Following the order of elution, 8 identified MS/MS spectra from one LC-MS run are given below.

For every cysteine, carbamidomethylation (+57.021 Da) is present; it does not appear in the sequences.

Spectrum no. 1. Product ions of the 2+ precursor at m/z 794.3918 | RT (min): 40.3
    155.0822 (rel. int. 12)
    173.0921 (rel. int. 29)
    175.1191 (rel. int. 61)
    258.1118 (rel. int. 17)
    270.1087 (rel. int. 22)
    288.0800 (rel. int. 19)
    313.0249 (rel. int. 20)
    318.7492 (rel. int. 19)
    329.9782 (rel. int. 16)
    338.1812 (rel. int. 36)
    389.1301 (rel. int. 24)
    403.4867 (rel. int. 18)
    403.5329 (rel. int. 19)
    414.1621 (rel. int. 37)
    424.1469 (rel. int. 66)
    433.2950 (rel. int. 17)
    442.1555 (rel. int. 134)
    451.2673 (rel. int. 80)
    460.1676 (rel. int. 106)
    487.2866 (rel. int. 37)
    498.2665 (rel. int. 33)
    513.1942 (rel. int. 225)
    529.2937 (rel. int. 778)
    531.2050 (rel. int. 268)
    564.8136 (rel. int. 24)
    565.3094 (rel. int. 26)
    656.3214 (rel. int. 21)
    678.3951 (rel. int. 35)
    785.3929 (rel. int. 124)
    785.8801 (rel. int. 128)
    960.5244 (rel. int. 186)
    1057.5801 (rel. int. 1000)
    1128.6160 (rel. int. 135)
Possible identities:
1. ATDGDAPPNANILYR, probability 99%
Precursor neutral mass: 1586.769 Da
Order not shown by the fragments: A1-T2, D3-D5, P8-A10, N11-I12
Explained peaks: 155.0822 is b(2)-H2O; 173.0921 is b(2); 175.1191 is y(1); 270.1087 is b(3)-H2O; 338.1812 is y(2); 389.1301 is int(TDGD); 442.1555 is b(5)-H2O; 451.2673 is y(3); 460.1676 is b(5); 513.1942 is b(6)-H2O; 529.2937 is y(9)++; 531.2050 is b(6); 564.8136 is y(10)++; 678.3951 is y(5); 785.3929 is prec-H2O++; 785.8801 is prec-NH3++; 960.5244 is y(8); 1057.5801 is y(9); 1128.6160 is y(10)

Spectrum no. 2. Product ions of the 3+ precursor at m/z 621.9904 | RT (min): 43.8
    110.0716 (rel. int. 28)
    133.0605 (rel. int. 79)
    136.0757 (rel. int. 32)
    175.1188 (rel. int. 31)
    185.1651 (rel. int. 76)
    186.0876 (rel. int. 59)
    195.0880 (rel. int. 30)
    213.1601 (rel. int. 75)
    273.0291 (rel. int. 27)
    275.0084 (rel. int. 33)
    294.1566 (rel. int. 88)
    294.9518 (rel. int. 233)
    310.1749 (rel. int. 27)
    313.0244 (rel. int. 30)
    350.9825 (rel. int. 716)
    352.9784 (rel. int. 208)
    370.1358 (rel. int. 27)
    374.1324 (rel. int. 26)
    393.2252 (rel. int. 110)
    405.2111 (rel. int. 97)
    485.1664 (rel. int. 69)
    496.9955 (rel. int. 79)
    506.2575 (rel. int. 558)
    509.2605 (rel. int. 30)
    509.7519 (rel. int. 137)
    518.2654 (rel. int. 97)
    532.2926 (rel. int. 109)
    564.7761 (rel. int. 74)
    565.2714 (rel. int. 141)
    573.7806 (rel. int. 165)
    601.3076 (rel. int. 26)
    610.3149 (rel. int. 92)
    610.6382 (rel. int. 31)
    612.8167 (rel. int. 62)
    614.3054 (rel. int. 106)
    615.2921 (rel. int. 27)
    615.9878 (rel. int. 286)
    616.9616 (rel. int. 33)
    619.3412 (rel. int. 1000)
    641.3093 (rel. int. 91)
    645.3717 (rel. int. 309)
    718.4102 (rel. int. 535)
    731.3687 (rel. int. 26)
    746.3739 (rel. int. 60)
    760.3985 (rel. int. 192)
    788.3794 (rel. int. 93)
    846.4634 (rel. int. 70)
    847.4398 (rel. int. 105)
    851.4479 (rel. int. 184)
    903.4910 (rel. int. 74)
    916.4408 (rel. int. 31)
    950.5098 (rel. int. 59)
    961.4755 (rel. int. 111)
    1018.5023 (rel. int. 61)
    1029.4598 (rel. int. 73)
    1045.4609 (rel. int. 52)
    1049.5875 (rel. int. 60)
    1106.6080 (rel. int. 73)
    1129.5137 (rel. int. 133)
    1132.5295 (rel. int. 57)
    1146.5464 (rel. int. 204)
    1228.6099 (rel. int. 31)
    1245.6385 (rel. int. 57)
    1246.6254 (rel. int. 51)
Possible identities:
1. DRFLIDSNGQVITTER, probability 99%
Precursor neutral mass: 1862.949 Da
Order not shown by the fragments: D1-L4, T14-E15
Explained peaks: 175.1188 is y(1); 185.1651 is int(VI-CO); 186.0876 is int(GQ); 213.1601 is int(VI); 310.1749 is y(5)++; 374.1324 is int(DSNG); 405.2111 is y(3); 506.2575 is y(4); 509.7519 is b(9)++; 532.2926 is b(4); 564.7761 is b(10)-H2O++; 565.2714 is b(10)-NH3++; 573.7806 is b(10)++; 614.3054 is b(11)-H2O++; 615.9878 is prec-H2O+++; 619.3412 is y(5); 645.3717 is b(5); 718.4102 is y(6); 760.3985 is b(6); 846.4634 is y(7); 847.4398 is b(7); 903.4910 is y(8); 961.4755 is b(8); 1018.5023 is b(9); 1146.5464 is b(10); 1228.6099 is b(11)-NH3

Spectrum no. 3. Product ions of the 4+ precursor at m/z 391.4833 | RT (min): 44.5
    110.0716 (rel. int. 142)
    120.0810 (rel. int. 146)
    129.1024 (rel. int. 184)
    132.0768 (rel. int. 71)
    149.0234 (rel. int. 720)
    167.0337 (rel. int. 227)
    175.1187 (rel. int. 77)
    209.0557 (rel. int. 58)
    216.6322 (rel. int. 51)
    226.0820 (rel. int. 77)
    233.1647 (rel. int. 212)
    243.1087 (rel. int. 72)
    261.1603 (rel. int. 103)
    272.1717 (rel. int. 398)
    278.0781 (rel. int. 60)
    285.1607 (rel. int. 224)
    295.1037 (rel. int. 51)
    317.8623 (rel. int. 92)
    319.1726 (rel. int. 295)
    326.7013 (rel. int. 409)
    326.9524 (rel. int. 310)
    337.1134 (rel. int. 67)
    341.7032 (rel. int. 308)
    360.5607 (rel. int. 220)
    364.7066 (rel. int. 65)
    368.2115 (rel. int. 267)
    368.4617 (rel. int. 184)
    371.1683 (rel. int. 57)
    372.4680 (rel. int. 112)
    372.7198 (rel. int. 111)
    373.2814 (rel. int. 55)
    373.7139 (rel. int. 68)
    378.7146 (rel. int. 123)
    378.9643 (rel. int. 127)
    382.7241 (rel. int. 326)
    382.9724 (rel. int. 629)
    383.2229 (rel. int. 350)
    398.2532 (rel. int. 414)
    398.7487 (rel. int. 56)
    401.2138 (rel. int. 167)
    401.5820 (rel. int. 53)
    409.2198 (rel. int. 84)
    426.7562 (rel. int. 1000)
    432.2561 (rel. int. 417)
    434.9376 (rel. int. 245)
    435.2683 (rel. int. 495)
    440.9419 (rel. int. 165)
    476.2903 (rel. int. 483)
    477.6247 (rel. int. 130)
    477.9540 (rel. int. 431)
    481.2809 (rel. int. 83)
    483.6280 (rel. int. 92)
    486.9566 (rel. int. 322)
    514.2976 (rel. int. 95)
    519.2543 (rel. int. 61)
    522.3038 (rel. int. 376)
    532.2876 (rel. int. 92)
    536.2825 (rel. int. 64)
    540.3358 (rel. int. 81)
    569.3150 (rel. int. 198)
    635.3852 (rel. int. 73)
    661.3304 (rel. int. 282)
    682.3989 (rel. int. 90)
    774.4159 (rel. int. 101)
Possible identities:
1. NQQLKVGILHLGSR, probability 99%
Precursor neutral mass: 1561.904 Da
Order not shown by the fragments: G7-I8, G12-S13
Explained peaks: 110.0716 is imm. H; 175.1187 is y(1); 216.6322 is y(4)++; 226.0820 is b(2)-NH3; 243.1087 is b(2); 285.1607 is y(5)++; 317.8623 is y(9)+++; 319.1726 is y(3); 341.7032 is y(6)++; 360.5607 is y(10)+++; 371.1683 is b(3); 426.7562 is y(8)++; 432.2561 is y(4); 440.9419 is y(12)+++; 476.2903 is y(9)++; 483.6280 is y(13)+++; 540.3358 is y(10)++; 569.3150 is y(5); 682.3989 is y(6)

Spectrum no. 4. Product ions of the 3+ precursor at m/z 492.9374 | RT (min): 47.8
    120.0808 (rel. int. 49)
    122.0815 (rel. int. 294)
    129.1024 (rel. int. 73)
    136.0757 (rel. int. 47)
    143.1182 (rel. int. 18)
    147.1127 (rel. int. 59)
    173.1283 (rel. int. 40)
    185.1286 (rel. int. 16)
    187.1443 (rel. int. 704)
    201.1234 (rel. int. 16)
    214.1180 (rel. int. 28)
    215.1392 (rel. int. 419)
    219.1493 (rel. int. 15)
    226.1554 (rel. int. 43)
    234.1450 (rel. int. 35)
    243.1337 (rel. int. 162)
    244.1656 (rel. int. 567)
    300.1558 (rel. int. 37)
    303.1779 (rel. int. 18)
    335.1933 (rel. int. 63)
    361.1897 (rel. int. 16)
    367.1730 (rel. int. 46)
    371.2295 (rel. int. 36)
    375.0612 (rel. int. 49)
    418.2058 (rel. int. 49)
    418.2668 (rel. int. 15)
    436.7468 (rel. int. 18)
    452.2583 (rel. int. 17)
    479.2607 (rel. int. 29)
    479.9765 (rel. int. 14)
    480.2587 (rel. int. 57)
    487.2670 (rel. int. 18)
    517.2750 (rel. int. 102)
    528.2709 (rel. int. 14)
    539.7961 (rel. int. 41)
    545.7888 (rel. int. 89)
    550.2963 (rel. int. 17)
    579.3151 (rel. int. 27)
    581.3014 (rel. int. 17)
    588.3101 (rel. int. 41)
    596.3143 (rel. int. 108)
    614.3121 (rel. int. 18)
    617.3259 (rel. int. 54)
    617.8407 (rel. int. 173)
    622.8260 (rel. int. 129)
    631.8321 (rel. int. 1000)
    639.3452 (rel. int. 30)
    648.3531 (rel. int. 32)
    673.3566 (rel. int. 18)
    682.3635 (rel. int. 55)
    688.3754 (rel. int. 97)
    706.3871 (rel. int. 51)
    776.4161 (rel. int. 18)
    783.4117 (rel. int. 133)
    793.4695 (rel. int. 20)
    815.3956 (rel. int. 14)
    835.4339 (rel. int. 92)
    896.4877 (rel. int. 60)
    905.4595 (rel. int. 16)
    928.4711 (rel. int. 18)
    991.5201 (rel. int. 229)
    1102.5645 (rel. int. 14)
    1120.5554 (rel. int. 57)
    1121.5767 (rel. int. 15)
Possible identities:
1. TLATGHLGFMITSK, probability 90%
Precursor neutral mass: 1475.790 Da
Order not shown by the fragments: G8-F9, M10-I11
Explained peaks: 120.0808 is imm. F; 129.1024 is y(1)-H2O; 147.1127 is y(1); 185.1286 is int(LA); 187.1443 is a(2); 215.1392 is b(2); 234.1450 is y(2); 335.1933 is y(3); 367.1730 is int(ATGH); 517.2750 is y(9)++; 545.7888 is y(10)++; 579.3151 is y(5); 581.3014 is b(6); 596.3143 is y(11)++; 622.8260 is y(12)-H2O++; 631.8321 is y(12)++; 688.3754 is y(13)++; 783.4117 is y(7); 896.4877 is y(8)

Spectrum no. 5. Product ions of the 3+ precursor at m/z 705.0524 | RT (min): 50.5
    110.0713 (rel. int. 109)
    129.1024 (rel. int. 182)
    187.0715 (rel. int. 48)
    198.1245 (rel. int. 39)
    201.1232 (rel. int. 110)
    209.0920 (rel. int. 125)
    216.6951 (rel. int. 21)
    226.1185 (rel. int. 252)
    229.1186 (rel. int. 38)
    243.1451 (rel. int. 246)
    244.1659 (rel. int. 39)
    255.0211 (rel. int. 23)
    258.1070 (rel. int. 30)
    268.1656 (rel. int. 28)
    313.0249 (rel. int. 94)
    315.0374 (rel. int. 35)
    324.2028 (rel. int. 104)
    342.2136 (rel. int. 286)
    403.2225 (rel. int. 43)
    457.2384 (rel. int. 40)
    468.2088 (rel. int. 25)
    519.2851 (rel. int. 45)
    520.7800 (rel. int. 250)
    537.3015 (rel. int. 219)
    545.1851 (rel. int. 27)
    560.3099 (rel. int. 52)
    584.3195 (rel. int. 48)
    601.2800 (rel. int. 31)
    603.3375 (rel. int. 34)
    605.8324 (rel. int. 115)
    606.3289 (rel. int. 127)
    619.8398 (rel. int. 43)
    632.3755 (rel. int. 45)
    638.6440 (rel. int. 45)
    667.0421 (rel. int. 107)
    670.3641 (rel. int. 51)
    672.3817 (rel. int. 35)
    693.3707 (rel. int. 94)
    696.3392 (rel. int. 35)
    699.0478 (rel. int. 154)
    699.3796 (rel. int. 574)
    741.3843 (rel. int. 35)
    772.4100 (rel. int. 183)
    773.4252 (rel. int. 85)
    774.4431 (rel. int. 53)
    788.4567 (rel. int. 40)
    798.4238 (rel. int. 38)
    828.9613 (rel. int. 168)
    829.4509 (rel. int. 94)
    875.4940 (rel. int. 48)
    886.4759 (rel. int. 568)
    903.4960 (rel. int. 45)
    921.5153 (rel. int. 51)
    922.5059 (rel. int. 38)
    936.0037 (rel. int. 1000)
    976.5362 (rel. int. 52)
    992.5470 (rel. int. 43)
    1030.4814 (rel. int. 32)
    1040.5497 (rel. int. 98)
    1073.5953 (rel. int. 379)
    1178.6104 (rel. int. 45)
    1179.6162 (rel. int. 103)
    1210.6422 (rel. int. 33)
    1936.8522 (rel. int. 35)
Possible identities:
1. NKVDLFSVHPTSGVISLSGR, probability 99%
Precursor neutral mass: 2112.135 Da
Order not shown by the fragments: N1-K2, F6-V8, G13-V14, S16-R20
Explained peaks: 110.0713 is imm. H; 201.1232 is int(IS); 226.1185 is b(2)-NH3; 229.1186 is int(DL); 243.1451 is b(2); 324.2028 is b(3)-H2O; 342.2136 is b(3); 457.2384 is b(4); 519.2851 is y(5); 520.7800 is b(9)++; 537.3015 is y(11)++; 560.3099 is b(10)-H2O++; 605.8324 is y(12)++; 606.3289 is y(12)++ M+1; 619.8398 is b(11)++; 632.3755 is y(6); 699.0478 is prec-H2O+++; 699.3796 is prec-NH3+++; 741.3843 is b(14)++; 772.4100 is y(15)++; 788.4567 is y(8); 828.9613 is y(16)++; 875.4940 is y(9); 886.4759 is y(17)++; 903.4960 is b(8); 936.0037 is y(18)++; 976.5362 is y(10); 1040.5497 is b(9); 1073.5953 is y(11); 1210.6422 is y(12)

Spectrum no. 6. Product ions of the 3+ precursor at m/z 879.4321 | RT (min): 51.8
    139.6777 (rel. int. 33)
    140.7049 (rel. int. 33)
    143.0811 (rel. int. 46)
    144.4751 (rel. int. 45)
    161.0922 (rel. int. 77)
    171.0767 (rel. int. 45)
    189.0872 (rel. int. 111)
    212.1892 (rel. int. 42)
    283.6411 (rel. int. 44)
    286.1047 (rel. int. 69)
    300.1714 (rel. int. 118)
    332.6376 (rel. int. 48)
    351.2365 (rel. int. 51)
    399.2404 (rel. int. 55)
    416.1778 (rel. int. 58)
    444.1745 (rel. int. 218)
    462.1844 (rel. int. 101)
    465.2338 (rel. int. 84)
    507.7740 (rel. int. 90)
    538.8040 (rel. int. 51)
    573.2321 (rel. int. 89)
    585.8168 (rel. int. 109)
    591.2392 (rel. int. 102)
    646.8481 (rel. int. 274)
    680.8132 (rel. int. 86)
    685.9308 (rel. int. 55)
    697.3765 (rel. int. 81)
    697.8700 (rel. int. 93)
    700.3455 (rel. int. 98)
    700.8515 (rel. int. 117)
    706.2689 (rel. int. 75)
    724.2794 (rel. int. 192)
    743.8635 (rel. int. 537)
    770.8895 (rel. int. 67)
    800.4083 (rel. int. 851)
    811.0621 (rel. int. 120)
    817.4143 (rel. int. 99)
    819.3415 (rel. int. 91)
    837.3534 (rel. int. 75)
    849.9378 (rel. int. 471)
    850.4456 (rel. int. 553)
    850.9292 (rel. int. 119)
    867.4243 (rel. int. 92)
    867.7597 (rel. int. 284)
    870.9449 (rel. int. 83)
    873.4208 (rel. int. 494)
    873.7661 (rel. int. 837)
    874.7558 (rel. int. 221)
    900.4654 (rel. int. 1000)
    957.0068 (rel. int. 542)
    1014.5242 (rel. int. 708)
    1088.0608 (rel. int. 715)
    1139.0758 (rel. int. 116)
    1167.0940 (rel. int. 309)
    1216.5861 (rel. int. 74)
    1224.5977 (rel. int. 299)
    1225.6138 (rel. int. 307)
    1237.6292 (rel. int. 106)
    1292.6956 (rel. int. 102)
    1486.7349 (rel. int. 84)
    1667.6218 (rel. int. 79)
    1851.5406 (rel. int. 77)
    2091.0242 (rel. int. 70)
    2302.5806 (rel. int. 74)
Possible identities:
1. STDGTFDLTVLSNDGVHSTVTSNIR, probability 90%
Precursor neutral mass: 2635.274 Da
Order not shown by the fragments: S1-T2, G4-T5, F6-D7, N13-D14, G15-V16, H17-R25
Explained peaks: 161.0922 is a(2); 171.0767 is b(2)-H2O; 189.0872 is b(2); 286.1047 is b(3)-H2O; 444.1745 is b(5)-H2O; 462.1844 is b(5); 507.7740 is y(9)++; 585.8168 is y(11)++; 591.2392 is b(6)-H2O; 700.3455 is y(13)++; 700.8515 is y(13)++ M+1; 706.2689 is b(7)-H2O; 724.2794 is b(7); 743.8635 is y(14)++; 800.4083 is y(15)++; 819.3415 is b(8)-H2O; 837.3534 is b(8); 849.9378 is y(16)++; 850.4456 is y(16)++ M+1; 873.4208 is prec-H2O+++; 873.7661 is prec-NH3+++; 900.4654 is y(17)++; 957.0068 is y(18)++; 1014.5242 is y(9); 1088.0608 is y(20)++; 1167.0940 is y(22)++; 1224.5977 is y(23)++; 1486.7349 is y(14)

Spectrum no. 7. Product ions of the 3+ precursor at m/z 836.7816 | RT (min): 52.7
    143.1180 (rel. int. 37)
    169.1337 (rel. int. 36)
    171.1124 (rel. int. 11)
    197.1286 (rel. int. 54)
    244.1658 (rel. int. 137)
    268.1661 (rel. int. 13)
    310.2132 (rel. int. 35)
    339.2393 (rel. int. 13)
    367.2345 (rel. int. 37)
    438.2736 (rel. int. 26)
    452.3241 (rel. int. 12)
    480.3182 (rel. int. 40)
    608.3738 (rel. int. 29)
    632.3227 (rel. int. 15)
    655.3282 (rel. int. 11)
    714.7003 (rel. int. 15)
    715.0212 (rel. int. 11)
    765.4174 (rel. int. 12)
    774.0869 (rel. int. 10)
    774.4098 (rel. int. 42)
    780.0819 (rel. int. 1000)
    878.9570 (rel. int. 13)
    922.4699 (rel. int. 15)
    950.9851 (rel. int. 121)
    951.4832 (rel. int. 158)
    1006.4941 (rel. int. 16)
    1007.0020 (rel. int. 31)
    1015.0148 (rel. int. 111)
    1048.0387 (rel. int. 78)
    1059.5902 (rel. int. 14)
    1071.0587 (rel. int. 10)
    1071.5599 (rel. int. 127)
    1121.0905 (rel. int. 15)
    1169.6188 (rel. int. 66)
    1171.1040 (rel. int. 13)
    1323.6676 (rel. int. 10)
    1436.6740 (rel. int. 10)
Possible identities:
1. GIPVLQGSTTVIVQVADKNDNDPK, probability 90%
Precursor neutral mass: 2507.323 Da
Order not shown by the fragments: G1-I2, T9-D22, P23-K24
Explained peaks: 143.1180 is a(2); 171.1124 is b(2); 244.1658 is y(2); 268.1661 is b(3); 310.2132 is int(IPV); 339.2393 is a(4); 367.2345 is b(4); 438.2736 is int(PVLQ); 452.3241 is a(5); 480.3182 is b(5); 608.3738 is b(6); 780.0819 is y(22)+++; 878.9570 is y(16)++; 922.4699 is y(17)++; 950.9851 is y(18)++; 951.4832 is y(18)++ M+1; 1006.4941 is y(19)-NH3++; 1007.0020 is y(19)-NH3++ M+1; 1015.0148 is y(19)++; 1071.5599 is y(20)++; 1121.0905 is y(21)++; 1169.6188 is y(22)++

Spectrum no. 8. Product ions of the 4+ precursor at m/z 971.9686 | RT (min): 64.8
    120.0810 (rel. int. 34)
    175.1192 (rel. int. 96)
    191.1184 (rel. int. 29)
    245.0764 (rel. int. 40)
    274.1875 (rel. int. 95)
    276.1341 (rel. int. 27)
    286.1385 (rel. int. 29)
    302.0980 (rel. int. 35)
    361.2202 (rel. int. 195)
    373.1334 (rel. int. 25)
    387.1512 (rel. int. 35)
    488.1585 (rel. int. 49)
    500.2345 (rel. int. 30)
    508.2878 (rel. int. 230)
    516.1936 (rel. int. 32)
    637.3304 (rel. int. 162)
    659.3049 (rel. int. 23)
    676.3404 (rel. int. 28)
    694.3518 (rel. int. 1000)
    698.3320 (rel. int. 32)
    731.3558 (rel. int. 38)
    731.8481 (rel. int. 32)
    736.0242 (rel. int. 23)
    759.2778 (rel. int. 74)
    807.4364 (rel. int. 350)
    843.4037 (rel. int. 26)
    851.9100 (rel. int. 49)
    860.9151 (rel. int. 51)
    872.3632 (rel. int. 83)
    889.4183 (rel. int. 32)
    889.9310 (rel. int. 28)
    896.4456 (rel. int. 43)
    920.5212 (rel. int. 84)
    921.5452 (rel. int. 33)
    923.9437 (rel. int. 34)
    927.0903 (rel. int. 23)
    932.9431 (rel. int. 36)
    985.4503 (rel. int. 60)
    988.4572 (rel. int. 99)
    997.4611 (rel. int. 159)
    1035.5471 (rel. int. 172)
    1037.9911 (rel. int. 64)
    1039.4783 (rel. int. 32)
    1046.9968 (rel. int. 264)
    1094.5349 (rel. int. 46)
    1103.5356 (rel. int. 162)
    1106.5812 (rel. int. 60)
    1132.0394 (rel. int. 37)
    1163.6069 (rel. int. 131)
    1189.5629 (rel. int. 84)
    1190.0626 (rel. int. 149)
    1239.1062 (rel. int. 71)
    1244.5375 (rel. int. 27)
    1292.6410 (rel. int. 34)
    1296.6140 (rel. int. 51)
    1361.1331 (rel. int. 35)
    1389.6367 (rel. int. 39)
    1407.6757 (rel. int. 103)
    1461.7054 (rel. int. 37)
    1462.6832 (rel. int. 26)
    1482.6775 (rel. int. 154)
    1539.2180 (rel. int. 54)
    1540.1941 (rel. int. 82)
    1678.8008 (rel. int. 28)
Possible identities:
1. AFGINTDSLYHELSTAGSEVIGDVDEGADLLGEFSVR via the M+1 peak, probability 90%
Precursor neutral mass: 3883.845 Da (M+1 peak)
Order not shown by the fragments: A1-G3, I4-L13, S14-A16
Explained peaks: 120.0810 is imm. F; 175.1192 is y(1); 191.1184 is a(2); 245.0764 is int(DE); 274.1875 is y(2); 276.1341 is b(3); 286.1385 is int(IGD); 302.0980 is int(DEG); 361.2202 is y(3); 373.1334 is int(DEGA); 387.1512 is int(GDVD); 508.2878 is y(4); 637.3304 is y(5); 676.3404 is y(6)-H2O; 694.3518 is y(6); 731.3558 is b(13)++; 807.4364 is y(7); 851.9100 is b(16)-H2O++; 860.9151 is b(16)++; 889.4183 is b(17)++; 896.4456 is y(17)++; 920.5212 is y(8); 923.9437 is b(18)-H2O++; 932.9431 is b(18)++; 988.4572 is b(19)-H2O++; 997.4611 is b(19)++; 1035.5471 is y(9); 1037.9911 is b(20)-H2O++; 1046.9968 is b(20)++; 1094.5349 is b(21)-H2O++; 1103.5356 is b(21)++; 1106.5812 is y(10); 1132.0394 is b(22)++; 1163.6069 is y(11); 1189.5629 is b(23)++; 1190.0626 is b(23)++ M+1; 1239.1062 is b(24)++; 1292.6410 is y(12); 1296.6140 is b(25)++; 1361.1331 is b(26)++; 1389.6367 is b(27)++; 1407.6757 is y(13); 1461.7054 is b(13); 1482.6775 is b(29)++; 1539.2180 is b(30)++; 1678.8008 is y(16)

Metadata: Source species: Homo sapiens. The peptides result from digestion with trypsin. Tandem mass spectra were obtained by HCD.